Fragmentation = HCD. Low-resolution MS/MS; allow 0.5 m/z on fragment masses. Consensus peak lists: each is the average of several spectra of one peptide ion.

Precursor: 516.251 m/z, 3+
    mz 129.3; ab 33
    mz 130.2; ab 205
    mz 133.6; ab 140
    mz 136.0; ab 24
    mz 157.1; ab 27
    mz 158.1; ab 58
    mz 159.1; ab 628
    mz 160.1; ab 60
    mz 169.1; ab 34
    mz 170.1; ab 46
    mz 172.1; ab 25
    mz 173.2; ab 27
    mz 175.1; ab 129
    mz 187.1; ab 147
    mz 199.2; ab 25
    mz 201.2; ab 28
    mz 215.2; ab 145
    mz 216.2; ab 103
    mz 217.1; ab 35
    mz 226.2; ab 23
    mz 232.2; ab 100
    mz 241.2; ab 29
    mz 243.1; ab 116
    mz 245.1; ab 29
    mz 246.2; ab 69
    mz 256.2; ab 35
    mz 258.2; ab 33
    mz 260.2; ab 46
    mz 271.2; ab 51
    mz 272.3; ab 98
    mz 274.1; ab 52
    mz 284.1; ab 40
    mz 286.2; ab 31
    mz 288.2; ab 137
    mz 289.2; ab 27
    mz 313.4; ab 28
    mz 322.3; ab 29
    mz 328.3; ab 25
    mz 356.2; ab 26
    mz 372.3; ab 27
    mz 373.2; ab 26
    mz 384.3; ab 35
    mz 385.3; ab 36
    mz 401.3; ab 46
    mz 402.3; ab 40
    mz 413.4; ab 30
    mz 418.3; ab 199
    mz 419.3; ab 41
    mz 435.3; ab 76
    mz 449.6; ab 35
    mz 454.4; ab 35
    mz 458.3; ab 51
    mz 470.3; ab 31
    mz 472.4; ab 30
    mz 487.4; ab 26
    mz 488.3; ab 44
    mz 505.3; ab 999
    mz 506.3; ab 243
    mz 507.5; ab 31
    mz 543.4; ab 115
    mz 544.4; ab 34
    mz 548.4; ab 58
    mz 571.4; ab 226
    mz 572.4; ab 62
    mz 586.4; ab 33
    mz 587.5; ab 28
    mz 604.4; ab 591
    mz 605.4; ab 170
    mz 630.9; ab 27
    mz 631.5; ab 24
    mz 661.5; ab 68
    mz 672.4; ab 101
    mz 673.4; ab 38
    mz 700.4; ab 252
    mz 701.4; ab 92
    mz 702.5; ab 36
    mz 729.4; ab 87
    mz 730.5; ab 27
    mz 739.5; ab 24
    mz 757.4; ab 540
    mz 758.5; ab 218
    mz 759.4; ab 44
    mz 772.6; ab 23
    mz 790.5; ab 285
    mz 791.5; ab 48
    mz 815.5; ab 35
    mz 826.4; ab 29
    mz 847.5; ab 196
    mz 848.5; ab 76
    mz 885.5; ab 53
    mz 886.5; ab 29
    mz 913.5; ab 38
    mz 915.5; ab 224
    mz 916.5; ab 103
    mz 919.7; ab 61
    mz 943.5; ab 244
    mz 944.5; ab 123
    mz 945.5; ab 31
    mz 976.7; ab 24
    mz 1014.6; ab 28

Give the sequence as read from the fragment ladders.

The precursor at m/z 516.251, charge 3+, has a neutral mass of 1545.731 Da.

From a start of water plus a proton (19.018), the y ions read from the C-terminal end:
y1 175.1: +156.1 = R
y2 232.2: +57.1 = G
y3 418.3: +186.1 = W
y4 505.3: +87.0 = S
y5 604.4: +99.1 = V
y6 790.5: +186.1 = W
y7 847.5: +57.0 = G
Mass difference, last y ion to MH+: 699.2 = residues left unassigned

For the b series, read from the N-terminus and start from a proton (1.007):
b2 288.2: +287.2 = perhaps M + R, or T + W (order unknown)
b3 385.3: +97.1 = P
b4 571.4: +186.1 = W
b5 700.4: +129.0 = E
b6 757.4: +57.0 = G
b7 943.5: +186.1 = W

The steps fix [gap 287.2]PWEGWVSWGR, where a mass stands for residues that they leave open.

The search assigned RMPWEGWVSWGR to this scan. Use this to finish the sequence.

Gap 287.2 -> RM (287.142)
The whole peptide comes to 1545.730 Da, against 1545.731 measured.

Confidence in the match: confident
Fragment assignments: 159.1 (imm W), 175.1 (y1), 215.2 (y2-NH3), 232.2 (y2), 271.2 (b2-NH3), 288.2 (b2), 385.3 (b3), 401.3 (y3-NH3), 418.3 (y3), 419.3 (y3 13C), 487.4 (y4-H2O), 505.3 (y4), 506.3 (y4 13C), 543.4 (a4), 571.4 (b4), 572.4 (b4 13C), 586.4 (y5-H2O), 604.4 (y5), 605.4 (y5 13C), 672.4 (a5), 700.4 (b5), 701.4 (b5 13C), 757.4 (b6), 758.5 (b6 13C), 790.5 (y6), 791.5 (y6 13C), 847.5 (y7), 848.5 (y7 13C), 943.5 (b7), 944.5 (b7 13C)